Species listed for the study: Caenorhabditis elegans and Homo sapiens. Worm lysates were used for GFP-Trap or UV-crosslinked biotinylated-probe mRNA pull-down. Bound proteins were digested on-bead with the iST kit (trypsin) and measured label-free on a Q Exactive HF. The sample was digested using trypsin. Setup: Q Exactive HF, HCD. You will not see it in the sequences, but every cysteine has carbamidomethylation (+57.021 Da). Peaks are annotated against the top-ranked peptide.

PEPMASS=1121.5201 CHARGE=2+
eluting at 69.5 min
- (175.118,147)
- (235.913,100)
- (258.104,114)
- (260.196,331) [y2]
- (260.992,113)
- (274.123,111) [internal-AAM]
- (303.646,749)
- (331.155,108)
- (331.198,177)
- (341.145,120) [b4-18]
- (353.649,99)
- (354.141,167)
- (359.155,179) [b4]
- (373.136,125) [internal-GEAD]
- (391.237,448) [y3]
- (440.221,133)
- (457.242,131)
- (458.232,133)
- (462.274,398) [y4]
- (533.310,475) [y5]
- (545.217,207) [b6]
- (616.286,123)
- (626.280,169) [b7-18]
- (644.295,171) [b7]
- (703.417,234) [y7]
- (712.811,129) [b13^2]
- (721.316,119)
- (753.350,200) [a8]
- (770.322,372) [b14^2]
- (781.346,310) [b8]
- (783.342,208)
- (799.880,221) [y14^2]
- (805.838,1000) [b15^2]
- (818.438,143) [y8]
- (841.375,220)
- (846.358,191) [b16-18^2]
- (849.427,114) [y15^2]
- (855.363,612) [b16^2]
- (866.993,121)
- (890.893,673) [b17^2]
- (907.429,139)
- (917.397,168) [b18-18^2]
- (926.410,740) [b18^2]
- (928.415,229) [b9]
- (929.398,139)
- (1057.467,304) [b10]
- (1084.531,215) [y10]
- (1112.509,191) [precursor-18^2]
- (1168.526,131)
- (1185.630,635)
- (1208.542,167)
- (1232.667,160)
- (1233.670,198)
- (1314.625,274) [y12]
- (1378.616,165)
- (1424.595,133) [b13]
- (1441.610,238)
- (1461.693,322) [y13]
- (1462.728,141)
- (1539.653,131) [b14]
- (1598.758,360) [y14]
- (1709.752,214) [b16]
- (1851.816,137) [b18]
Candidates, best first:
  ATGEADVHFETHEDAVAAMLK (confident)
Molecular formula: C96H148N26O34S | Error: -5.1 ppm | Matched intensity: 67% | Cleavages seen: 14 of 20 | From protein: G-rich sequence factor 1 (GRSF1, Q12849) | Location: 439-459 | Observed mass: 2241.026 Da